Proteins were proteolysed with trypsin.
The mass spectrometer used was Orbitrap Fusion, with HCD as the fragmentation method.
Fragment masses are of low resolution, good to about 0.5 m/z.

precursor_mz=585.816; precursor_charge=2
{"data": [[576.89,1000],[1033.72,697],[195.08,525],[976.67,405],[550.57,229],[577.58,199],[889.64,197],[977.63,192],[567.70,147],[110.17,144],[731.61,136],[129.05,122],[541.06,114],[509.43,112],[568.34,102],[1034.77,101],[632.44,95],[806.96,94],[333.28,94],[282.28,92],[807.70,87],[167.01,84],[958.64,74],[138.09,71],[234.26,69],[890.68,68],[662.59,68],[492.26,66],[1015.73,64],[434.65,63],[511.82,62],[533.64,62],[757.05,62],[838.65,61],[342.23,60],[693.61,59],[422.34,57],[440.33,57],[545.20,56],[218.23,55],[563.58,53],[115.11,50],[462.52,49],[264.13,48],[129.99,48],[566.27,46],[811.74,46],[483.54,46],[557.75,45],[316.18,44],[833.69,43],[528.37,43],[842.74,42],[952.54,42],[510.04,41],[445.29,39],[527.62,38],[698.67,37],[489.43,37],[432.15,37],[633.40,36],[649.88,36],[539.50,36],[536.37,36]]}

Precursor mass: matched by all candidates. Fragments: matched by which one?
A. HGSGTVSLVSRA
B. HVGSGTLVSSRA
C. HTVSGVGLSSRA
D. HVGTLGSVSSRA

Chosen: A (HGSGTVSLVSRA). Matched b and y ion counts: 15 for A, 6 for B, 6 for C and 4 for D.

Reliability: firm, 99%
Peak identities:
195.08,b2
264.13,b3-H2O
282.28,b3
316.18,y3-NH3
333.28,y3
422.34,b5-H2O
440.33,b5
528.37,y5-NH3
539.50,b6
576.89,p-H2O^2
632.44,y6
633.40,y6 iso1
731.61,y7
838.65,b9
889.64,y9
890.68,y9 iso1
958.64,y10-H2O
976.67,y10
977.63,y10 iso1
1015.73,y11-H2O
1033.72,y11
1034.77,y11 iso1